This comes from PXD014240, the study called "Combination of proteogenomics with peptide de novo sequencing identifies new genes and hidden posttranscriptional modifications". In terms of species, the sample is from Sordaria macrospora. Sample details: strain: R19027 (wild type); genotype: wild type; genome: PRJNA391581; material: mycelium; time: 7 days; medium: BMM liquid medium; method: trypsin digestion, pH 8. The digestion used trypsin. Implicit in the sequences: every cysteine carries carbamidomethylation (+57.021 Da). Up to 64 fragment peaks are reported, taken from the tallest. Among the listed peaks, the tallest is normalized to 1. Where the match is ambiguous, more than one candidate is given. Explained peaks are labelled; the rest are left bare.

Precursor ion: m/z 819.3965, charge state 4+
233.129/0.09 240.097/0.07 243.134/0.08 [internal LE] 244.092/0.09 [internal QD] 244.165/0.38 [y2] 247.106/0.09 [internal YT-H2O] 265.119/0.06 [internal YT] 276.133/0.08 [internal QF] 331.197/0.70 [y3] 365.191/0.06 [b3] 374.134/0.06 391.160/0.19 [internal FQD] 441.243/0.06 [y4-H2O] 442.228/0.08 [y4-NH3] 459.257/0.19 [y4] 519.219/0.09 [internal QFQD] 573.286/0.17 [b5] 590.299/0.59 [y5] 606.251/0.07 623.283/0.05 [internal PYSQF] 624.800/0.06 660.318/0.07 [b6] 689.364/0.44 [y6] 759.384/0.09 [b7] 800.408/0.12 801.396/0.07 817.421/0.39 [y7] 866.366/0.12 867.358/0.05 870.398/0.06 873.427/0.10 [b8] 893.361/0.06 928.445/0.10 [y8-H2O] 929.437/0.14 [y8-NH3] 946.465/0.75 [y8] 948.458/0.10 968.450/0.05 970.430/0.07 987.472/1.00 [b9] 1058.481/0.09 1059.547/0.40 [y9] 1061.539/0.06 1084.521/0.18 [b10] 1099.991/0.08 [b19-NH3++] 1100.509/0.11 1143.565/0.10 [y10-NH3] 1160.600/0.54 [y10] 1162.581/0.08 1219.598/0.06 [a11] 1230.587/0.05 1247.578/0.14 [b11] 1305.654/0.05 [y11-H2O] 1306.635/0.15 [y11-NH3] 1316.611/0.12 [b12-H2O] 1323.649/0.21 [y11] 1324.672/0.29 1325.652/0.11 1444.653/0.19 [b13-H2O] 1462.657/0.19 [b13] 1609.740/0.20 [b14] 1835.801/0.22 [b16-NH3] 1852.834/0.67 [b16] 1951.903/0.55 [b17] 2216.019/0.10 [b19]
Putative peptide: INHAHSVNNPYSQFQDVYTLEQVMQSPK (very high)
Modified residues: none
Monoisotopic mass: 3273.5513 Da
Mass error: +1.7 ppm